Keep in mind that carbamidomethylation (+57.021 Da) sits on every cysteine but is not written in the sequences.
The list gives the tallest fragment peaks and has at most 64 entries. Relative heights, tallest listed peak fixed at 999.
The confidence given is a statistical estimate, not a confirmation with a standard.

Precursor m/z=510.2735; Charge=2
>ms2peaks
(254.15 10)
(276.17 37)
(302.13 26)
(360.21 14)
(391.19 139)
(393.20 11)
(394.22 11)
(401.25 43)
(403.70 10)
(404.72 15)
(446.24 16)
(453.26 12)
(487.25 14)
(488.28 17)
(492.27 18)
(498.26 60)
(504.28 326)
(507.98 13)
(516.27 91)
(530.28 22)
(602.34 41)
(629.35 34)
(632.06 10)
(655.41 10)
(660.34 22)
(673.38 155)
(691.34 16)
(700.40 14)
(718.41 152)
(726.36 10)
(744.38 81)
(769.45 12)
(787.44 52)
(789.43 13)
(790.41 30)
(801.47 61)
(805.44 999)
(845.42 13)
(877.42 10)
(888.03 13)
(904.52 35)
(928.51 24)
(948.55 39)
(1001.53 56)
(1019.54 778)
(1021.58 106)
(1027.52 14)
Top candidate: DVSK[hydroxyisobutyryl]IDTR
P(correct): 90%
Alternatives: nothing close
Mods: hydroxyisobutyrylation on K4
Calculated mass: 1018.5295 Da
Precursor error: +2.9 ppm
Explained intensity: 57%
Cleavages seen: 7 of 7
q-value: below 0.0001
Observed mass: 1018.532 Da
Residues the ladder does not order: none
Assigned peaks: 276.17 -> y2, 391.19 -> y3, 504.28 -> y4, 718.41 -> y5, 805.44 -> y6, 904.52 -> y7, 302.13 -> b3, 516.27 -> b4, 629.35 -> b5, 744.38 -> b6, 845.42 -> b7, 487.25 -> y4-NH3, 700.40 -> y5-H2O, 787.44 -> y6-H2O, 394.22 -> y6-H2O++, 498.26 -> b4-H2O, 726.36 -> b6-H2O, 488.28 -> a4

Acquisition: Sample source (organism): Mus musculus. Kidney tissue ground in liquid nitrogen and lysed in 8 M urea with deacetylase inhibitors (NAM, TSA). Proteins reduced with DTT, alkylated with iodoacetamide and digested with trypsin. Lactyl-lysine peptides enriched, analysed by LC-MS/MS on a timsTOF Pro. Experimental condition: material: kidney. The digestion used trypsin. MS used: timsTOF Pro. Multiply charged fragments may be listed at their singly charged m/z, since the data were charge-deconvoluted.